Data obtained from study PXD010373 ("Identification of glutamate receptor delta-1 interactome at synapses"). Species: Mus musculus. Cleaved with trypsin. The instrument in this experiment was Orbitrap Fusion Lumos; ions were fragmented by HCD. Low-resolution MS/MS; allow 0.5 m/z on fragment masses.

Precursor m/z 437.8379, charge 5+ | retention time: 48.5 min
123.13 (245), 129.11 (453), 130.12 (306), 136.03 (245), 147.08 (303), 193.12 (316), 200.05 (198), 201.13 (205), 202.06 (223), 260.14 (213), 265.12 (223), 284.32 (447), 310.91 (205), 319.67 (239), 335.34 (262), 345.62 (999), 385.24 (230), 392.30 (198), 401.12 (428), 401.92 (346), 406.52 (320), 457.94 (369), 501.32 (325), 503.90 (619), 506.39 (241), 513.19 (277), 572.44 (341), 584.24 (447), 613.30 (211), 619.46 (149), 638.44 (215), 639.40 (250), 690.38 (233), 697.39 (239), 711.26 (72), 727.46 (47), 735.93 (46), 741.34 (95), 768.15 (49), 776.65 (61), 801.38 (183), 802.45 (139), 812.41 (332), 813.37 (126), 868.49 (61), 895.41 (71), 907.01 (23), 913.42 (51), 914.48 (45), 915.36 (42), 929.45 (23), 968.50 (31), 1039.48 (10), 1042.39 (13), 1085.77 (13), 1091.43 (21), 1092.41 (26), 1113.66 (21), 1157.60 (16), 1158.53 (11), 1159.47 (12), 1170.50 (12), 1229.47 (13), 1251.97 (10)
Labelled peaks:
y1 +K 147.08
y2 +I 260.14
y4 +LK 501.32
y5 +H 638.44
y5(2+) 319.67
y7(2+) +IY 457.94
y9(2+) +DN 572.44
b2 +AQ 200.05
b5 +RID 584.24
b6 +L 697.39
b7 +D 812.41
b7(2+) 406.52
b8 +T 913.42
b10 +ED 1157.60
y1-H2O 129.11
y12-H2O(2+) 735.93
b8-H2O 895.41
b9-NH3(2+) or b9-H2O(2+) 513.19
y6 or y13(2+) 801.38
Imm-Y 136.03
b7 M+1 813.37
b10 M+1 1158.53
Best candidate: AQRIDLDTEDNIYHLKIK (near certain, 99%)
PTMs: none; Cleavages seen: 12 of 17; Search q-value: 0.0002; Protein: Oxysterol-binding protein (Osbpl7, A2A716); Position in protein: 108-125; Species: Mus musculus; Observed mass: 2184.153 Da; Residues whose order the peaks leave open: A1-Q2, R3-D5, I12-Y13, L15-K16